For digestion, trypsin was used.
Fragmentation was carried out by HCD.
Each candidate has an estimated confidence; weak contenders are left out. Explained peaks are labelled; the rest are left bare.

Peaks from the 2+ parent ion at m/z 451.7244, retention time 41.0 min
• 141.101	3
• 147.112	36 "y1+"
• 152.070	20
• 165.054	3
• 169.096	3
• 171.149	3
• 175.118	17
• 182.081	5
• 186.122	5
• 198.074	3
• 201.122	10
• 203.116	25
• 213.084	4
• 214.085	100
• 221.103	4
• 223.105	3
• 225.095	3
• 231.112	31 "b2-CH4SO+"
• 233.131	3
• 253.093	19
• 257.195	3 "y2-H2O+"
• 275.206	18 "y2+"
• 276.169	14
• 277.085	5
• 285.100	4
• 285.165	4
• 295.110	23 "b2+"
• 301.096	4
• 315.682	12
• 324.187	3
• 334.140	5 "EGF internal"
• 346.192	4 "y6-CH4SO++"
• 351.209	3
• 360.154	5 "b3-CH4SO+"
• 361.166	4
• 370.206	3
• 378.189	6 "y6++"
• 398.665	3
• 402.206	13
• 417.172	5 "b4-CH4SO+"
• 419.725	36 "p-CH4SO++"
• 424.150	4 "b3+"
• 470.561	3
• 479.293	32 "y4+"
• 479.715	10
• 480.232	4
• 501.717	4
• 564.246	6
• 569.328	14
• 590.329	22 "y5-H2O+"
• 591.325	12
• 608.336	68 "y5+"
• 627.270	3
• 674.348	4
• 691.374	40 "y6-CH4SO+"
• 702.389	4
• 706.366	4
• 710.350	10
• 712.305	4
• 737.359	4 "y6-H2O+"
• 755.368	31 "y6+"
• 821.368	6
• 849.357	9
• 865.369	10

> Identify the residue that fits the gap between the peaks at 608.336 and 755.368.
Between the peaks lies a gap of 147.032, matching methionine (M) with oxidation, for which the residue mass is 147.035.

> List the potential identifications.
FM(+15.99)EGFKK, probability 99%